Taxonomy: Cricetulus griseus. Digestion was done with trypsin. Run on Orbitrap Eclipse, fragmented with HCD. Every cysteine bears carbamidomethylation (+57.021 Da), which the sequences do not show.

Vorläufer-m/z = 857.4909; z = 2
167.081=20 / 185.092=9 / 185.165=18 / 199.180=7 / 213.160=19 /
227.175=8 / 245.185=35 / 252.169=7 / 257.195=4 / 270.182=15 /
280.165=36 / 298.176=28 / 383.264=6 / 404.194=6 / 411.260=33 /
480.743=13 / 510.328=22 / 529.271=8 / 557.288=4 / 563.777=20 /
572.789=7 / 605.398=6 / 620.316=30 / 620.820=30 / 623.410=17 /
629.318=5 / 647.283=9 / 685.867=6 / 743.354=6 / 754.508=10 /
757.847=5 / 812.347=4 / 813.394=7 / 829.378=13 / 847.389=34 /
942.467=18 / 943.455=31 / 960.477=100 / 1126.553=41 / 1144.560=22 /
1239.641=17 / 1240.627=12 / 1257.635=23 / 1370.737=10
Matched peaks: y2 = 245.185, y7 = 754.508, b4 = 404.194, b6 = 647.283, b8 = 847.389, b9 = 960.477, b11 = 1144.560, b12 = 1257.635, b13 = 1370.737, y2-H2O = 227.175, b8-H2O = 829.378, b9-H2O = 942.467, b9-NH3 = 943.455, b11-H2O = 1126.553, b12-H2O = 1239.641, b12-NH3 = 1240.627, int PS-H2O = 167.081, int PS = 185.092, int LV-CO = 185.165, int LV = 213.160, int LPS-H2O = 280.165, int LPS = 298.176, int SLLP = 411.260, int PSILV = 510.328, int PSILVL = 623.410
Best hit: FGAQNESLLPSILVLL
Assignment confidence: near certain, 99%
Other candidates: nothing close
Mods: none
Chemical formula: C80H132N18O23
Calculated mass: 1712.9713 Da
Share of listed intensity explained: 75%
Cleavages seen: 8 of 15
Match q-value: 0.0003
Measured neutral mass: 1712.967 Da
Cleavage: one end was not made by the enzyme
Stretches of unproven order: F1-Q4, N5-E6, S7-L8, P10-S11